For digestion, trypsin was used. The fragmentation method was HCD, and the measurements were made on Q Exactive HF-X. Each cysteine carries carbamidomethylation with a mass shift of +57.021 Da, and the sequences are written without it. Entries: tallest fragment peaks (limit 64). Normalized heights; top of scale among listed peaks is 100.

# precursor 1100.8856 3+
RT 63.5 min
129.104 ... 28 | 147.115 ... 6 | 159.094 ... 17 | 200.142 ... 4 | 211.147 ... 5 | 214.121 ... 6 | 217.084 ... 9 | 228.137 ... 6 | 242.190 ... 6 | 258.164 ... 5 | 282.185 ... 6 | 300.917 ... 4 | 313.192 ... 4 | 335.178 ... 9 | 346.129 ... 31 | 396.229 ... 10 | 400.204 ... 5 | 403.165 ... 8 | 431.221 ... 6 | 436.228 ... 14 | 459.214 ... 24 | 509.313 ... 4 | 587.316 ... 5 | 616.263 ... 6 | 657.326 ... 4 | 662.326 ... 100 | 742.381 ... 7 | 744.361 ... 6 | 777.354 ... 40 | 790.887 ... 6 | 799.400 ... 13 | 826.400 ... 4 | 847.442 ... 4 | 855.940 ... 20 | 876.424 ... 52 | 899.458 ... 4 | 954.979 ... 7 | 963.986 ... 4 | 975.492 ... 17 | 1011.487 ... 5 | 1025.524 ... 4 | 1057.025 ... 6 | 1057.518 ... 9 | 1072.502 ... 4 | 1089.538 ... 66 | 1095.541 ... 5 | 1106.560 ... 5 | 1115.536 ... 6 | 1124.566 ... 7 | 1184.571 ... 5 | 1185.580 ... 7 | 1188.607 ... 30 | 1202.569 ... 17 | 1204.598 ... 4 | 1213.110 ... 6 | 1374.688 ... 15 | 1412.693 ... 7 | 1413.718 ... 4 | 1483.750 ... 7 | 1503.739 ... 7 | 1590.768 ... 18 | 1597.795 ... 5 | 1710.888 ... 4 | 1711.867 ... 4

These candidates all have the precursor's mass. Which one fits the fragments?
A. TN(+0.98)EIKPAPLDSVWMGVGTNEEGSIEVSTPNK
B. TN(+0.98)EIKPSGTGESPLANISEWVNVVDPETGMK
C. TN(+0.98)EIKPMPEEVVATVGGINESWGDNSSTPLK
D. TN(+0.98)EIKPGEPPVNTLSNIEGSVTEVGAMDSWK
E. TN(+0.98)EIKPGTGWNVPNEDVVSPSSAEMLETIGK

(B)
Per candidate, the matched b and y ions number 4 for A, 28 for B, 5 for C, 6 for D and 5 for E.

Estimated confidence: almost certain, 98%
Fragment ions: 662.326 y6, 1089.538 y10, 876.424 y8, 777.354 y7, 346.129 b3, 1188.607 y11, 129.104 y1-H2O, 459.214 b4, 855.940 b17 2+, 1590.768 y14, 975.492 y9, 1202.569 b12, 159.094 imm. W, 1374.688 y12, 436.228 y4, 799.400 b16 2+, 396.229 internal-PLAN, 335.178 y3, 1057.518 b20 2+ isotope, 217.084 b2, 403.165 internal-SEW, 1483.750 b15, 954.979 b19-H2O 2+, 1503.739 y13, 742.381 b15 2+, 147.115 y1, 1115.536 b11, 431.221 a4, 790.887 b16-NH3 2+, 214.121 internal-VN, 242.190 internal-IK, 282.185 internal-PLA, 1213.110 b23 2+, 228.137 internal-NI, 1057.025 b20 2+, 1597.795 b16, 1106.560 b21 2+, 400.204 internal-WVN, 211.147 internal-PL, 587.316 b5, 509.313 internal-PLANI, 313.192 internal-KPS, 899.458 b18 2+, 200.142 internal-NI-CO, 1072.502 y10-NH3, 963.986 b19 2+, 1710.888 b17, 1204.598 b23-NH3 2+